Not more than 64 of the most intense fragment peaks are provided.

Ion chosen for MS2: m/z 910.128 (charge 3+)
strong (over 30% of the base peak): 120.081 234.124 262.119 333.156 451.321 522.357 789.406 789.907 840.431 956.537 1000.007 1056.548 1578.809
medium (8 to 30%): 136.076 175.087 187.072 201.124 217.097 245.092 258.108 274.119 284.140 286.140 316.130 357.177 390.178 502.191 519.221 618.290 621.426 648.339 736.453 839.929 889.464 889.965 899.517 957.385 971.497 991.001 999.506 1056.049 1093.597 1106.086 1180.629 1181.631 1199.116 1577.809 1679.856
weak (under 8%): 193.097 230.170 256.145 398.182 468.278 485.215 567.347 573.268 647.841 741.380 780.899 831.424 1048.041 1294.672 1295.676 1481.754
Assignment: NFAGEVLGYVTPWNSHGYDVAK[TMTpro] [very strong, 99%]
Modified residues: a TMTpro tag on K22; Elemental formula: C120[13C]7H183N29[15N]2O36; Bond coverage: 18 of 21; Protein: Chitinase domain-containing protein 1 (Chid1, Q922Q9); Organism: Mus musculus; Neutral mass: 2727.362 Da; Stretches of unproven order: N1-F2, G8-Y9, P12-W13
Identified fragments: 789.907 is y(11)++ iso1, 234.124 is a(2)+, 789.406 is y(11)++, 262.119 is b(2)+, 956.537 is y(6)+, 840.431 is y(12)++ iso1, 120.081 is imm(F), 333.156 is b(3)+, 1578.809 is y(11)+ iso1, 522.357 is y(2)+, 451.321 is y(1)+, 621.426 is y(3)+, 839.929 is y(12)++, 1577.809 is y(11)+, 519.221 is b(5)+, 736.453 is y(4)+, 1093.597 is y(7)+, 136.076 is imm(Y), 889.965 is y(13)++ iso1, 999.506 is y(15)++, 258.108 is int(AGE), 245.092 is b(2)-NH3+, 1181.631 is y(8)+ iso1, 899.517 is y(5)+, 286.140 is int(GEV), 1180.629 is y(8)+, 316.130 is b(3)-NH3+, 618.290 is b(6)+, 187.072 is int(GE), 1056.049 is y(16)++, 889.464 is y(13)++, 502.191 is b(5)-NH3+, 390.178 is b(4)+, 284.140 is int(PW), 357.177 is int(AGEV), 991.001 is y(15)-NH3++, 648.339 is y(9)++ iso1, 201.124 is int(VT), 780.899 is y(11)-NH3++, 398.182 is int(PWN), 1295.676 is y(9)+ iso1, 1294.672 is y(9)+, 831.424 is y(12)-NH3++, 647.841 is y(9)++, 485.215 is int(PWNS), 256.145 is int(PW-CO)

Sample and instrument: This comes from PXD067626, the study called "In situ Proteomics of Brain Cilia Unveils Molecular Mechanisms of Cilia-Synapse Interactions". Species of origin: Mus musculus. Digestion: trypsin. The peptide ions were fragmented by HCD.